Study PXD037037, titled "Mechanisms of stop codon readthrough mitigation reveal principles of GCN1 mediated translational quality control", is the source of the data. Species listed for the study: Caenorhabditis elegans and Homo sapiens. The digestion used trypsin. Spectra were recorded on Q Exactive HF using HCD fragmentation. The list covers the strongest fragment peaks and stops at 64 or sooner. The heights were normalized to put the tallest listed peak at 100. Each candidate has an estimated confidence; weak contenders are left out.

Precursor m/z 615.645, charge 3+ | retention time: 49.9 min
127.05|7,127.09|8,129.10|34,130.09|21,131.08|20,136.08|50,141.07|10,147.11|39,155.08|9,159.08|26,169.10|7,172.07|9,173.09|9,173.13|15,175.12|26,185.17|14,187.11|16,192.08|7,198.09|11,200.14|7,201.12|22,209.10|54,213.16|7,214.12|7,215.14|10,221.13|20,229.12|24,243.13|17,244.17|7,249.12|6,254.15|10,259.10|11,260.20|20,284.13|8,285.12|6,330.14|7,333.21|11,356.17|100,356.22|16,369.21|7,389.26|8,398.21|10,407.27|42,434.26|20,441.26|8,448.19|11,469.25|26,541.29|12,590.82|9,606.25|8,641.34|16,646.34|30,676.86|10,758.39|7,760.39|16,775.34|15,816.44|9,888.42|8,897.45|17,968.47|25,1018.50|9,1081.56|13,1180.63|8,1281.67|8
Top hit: ASGNYATVIAHNPDTK(cm)K
Match probability: 0.75
Measured neutral mass: 1843.913 Da
Ion assignments:
- imm. Y, 136.08
- y1, 147.11
- y1-H2O, 129.10
- y5, 646.34
- b2, 159.08
- y8, 968.47
- y1-NH3, 130.09
- a2, 131.08
- y3, 434.26
- y7, 897.45
- y6, 760.39
- y11(2+), 641.34
- y9, 1081.56
- y9(2+), 541.29
- y2, 333.21
- b3-H2O, 198.09
- internal SGN, 259.10
- y12(2+), 676.86
- b2-H2O, 141.07
- y10(2+), 590.82
- y11, 1281.67
- y10, 1180.63
- y13(2+), 758.39
- b4, 330.14